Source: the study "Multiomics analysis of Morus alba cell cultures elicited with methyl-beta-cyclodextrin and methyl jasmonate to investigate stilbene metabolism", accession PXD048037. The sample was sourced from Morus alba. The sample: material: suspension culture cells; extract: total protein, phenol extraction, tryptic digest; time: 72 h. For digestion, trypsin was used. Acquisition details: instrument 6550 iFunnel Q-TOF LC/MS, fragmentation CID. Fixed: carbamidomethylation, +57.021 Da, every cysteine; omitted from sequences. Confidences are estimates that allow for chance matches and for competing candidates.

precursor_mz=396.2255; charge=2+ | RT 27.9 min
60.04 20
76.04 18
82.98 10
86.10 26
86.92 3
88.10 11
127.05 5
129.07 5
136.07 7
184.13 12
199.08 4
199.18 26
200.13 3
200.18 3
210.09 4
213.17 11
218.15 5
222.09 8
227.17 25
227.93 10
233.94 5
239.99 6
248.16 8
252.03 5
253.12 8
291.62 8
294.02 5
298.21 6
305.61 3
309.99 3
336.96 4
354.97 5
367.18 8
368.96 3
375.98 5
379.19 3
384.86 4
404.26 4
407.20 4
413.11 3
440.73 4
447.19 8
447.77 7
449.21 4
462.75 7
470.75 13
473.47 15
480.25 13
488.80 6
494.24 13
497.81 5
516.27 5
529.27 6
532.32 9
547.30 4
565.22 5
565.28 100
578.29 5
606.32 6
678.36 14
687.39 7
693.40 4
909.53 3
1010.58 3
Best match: LLASMTR
Assignment confidence: 0.90
PTMs: none; Monoisotopic mass: 790.4371 Da; Precursor mass error: -0.8 ppm; Matched intensity: 40%; Cleavages seen: 4 of 6; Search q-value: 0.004; From protein: Protein lap1 (L484_002065, W9RS06); Location: 73-79; Neutral mass: 790.436 Da
Peak identities: y3 (407.20); y4 (494.24); y5 (565.28); y6 (678.36); b2 (227.17); b3 (298.21); a2 (199.18); immonium S (60.04); immonium L/I (86.10)